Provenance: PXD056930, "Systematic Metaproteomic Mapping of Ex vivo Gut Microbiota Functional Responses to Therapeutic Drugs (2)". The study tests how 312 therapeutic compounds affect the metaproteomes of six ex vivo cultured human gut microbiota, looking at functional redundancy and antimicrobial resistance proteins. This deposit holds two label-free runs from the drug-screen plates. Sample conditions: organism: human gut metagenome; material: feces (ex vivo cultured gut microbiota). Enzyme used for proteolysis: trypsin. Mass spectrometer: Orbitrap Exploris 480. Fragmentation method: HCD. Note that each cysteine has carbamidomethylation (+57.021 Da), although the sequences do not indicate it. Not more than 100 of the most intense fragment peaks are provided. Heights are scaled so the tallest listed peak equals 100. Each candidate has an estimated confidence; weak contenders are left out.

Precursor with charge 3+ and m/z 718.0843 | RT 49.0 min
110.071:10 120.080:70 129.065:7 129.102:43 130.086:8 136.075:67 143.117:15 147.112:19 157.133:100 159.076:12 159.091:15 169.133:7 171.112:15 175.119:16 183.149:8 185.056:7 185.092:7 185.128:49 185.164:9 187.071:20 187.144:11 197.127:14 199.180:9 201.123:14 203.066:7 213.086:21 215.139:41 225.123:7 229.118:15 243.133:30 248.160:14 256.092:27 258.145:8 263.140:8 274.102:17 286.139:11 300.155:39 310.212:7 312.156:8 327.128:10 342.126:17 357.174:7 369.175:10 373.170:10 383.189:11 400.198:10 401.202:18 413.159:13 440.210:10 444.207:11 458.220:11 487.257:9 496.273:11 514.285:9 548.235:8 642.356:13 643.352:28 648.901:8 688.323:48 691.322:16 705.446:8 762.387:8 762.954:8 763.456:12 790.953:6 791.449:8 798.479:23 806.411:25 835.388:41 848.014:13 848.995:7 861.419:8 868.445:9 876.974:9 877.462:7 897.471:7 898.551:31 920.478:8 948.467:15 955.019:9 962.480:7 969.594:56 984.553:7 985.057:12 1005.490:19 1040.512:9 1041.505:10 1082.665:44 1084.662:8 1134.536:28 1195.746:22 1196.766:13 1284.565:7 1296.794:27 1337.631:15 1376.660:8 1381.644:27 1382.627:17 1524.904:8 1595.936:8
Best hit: ALDSAVADLTLIAGQRPVITK (0.99)
PTMs: none; Molecular formula: C95H166N26O30; Calculated mass: 2151.2263 Da; Precursor mass error: +2.2 ppm; Cleavages seen: 13 of 20; Stretches of unproven order: A1-L2, S4-A5, G14-I19
Marked peaks: [(129.102, "y1-H2O+"), (130.086, "y1-NH3+"), (147.112, "y1+"), (157.133, "a2+"), (185.128, "b2+"), (248.160, "y2+"), (256.092, "DSA-H2O internal"), (258.145, "SAV internal"), (274.102, "DSA internal"), (286.139, "VAD internal"), (300.155, "b3+"), (310.212, "PVI internal"), (357.174, "AVAD internal"), (369.175, "b4-H2O+"), (373.170, "DSAV internal"), (401.202, "ADLT internal"), (440.210, "b5-H2O+"), (458.220, "b5+"), (648.901, "y12++"), (705.446, "y13++"), (762.954, "y14++"), (763.456, "y14++ 13C"), (798.479, "y15++"), (848.014, "y16++"), (898.551, "y8+"), (969.594, "y9+"), (984.553, "y19++"), (985.057, "y19++ 13C"), (1082.665, "y10+"), (1195.746, "y11+"), (1296.794, "y12+"), (1524.904, "y14+"), (1595.936, "y15+")]